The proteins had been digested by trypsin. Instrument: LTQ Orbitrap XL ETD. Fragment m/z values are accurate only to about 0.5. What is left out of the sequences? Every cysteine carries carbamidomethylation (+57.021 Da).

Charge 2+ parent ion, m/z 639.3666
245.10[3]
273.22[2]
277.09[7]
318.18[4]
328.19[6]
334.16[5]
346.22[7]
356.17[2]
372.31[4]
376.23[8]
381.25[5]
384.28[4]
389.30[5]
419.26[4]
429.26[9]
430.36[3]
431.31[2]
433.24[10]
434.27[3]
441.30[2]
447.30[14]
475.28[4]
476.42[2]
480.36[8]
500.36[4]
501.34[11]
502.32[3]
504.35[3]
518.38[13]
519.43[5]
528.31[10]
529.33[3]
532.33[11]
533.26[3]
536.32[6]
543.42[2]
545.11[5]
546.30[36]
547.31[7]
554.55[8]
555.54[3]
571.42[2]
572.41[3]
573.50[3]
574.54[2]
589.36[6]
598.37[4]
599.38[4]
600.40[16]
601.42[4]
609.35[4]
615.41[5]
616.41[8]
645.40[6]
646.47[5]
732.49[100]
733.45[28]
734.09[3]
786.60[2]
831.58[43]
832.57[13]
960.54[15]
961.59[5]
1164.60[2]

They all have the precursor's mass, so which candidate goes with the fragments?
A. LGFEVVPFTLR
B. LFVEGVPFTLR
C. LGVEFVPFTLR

LGFEVVPFTLR, choice A. A count of matched b and y ions gives 12 for A, 6 for B and 8 for C.

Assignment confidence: high
Fragment annotation: 318.18 (b3); 372.31 (y3-17); 389.30 (y3); 419.26 (a4); 429.26 (b4-18); 430.36 (b4-18 M+1); 447.30 (b4); 518.38 (y4-18 or a5); 528.31 (b5-18); 529.33 (b5-18 M+1); 536.32 (y4); 546.30 (b5); 547.31 (b5 M+1); 615.41 (y5-18); 616.41 (y5-17); 645.40 (b6); 732.49 (y6); 733.45 (y6 M+1); 831.58 (y7); 832.57 (y7 M+1); 960.54 (y8); 961.59 (y8 M+1); 1164.60 (y10)